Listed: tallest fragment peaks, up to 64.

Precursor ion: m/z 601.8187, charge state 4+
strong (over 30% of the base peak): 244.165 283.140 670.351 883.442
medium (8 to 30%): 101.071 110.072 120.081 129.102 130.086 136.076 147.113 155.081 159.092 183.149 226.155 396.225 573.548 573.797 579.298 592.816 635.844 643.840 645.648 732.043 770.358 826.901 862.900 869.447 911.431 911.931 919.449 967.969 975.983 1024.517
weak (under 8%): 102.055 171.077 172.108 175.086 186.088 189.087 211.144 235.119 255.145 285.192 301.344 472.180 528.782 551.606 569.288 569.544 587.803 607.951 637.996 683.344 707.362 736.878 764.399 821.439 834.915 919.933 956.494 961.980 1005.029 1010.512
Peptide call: LPGQPPASMGRGRDWNVDLIPK (confidence 0.90)
Formula: C106H170N32O30S
Cleavages seen: 8 of 21
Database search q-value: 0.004
Measured neutral mass: 2403.246 Da
Residues the ladder does not order: G3-Q4, P6-D18
Matched peaks: 101.071 imm Q, 129.102 y1-H2O, 130.086 y1-NH3, 147.113 y1, 159.092 imm W, 183.149 a2, 211.144 b2, 226.155 y2-H2O, 244.165 y2, 283.140 PGQ internal, 396.225 b4, 573.548 y21^4, 573.797 y21^4 M+1, 637.996 y17^3, 645.648 b18^3, 670.351 y18^3, 683.344 b19^3, 732.043 y20^3, 764.399 y21^3, 956.494 y17^2, 967.969 b18^2, 1005.029 y18^2, 1024.517 b19^2

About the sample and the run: Origin (species): Mus musculus. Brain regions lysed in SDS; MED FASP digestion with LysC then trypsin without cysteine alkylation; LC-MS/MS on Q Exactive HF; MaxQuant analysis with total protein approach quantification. Recorded for this sample: strain: C57BL/10J; extract: SDS lysate, MED FASP LysC and trypsin digest. Protein cleavage by trypsin. The instrument was Q Exactive HF, and the fragmentation method was HCD.